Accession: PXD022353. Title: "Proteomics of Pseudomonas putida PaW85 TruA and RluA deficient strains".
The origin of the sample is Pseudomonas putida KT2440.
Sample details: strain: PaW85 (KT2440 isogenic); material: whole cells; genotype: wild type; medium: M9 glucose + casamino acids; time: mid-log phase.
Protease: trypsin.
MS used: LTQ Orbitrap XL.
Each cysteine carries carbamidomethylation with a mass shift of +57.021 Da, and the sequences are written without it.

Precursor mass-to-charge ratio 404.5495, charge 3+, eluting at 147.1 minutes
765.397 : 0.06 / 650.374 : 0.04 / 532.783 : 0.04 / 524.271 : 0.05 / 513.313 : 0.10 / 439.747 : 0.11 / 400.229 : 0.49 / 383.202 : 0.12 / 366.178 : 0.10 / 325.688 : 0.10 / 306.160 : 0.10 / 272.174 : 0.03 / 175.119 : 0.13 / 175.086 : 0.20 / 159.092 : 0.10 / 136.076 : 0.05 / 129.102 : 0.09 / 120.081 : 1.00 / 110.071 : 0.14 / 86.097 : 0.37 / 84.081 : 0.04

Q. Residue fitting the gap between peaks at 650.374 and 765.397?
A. The residue mass of aspartate (D) is 115.027, which matches the gap of 115.023.

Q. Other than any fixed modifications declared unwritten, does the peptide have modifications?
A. No modifications to list.

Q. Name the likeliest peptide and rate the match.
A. FWLDHLPQR
Estimated confidence: confident, 99%

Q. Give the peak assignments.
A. 86.10: imm L/I, 110.07: imm H, 120.08: imm F, 159.09: imm W, 175.12: y1, 306.16: a2, 325.69: y5++, 366.18: LDH internal, 383.20: y6++, 400.23: y3, 439.75: y7++, 513.31: y4, 524.27: y8-NH3++, 532.78: y8++, 650.37: y5, 765.40: y6

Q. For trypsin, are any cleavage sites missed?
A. No missed sites.

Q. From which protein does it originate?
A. Purine nucleotidase (yrfG, Q88R75), residues 29 to 37.

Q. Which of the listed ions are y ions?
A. y1, y3, y4, y5, y6, y7 and y8.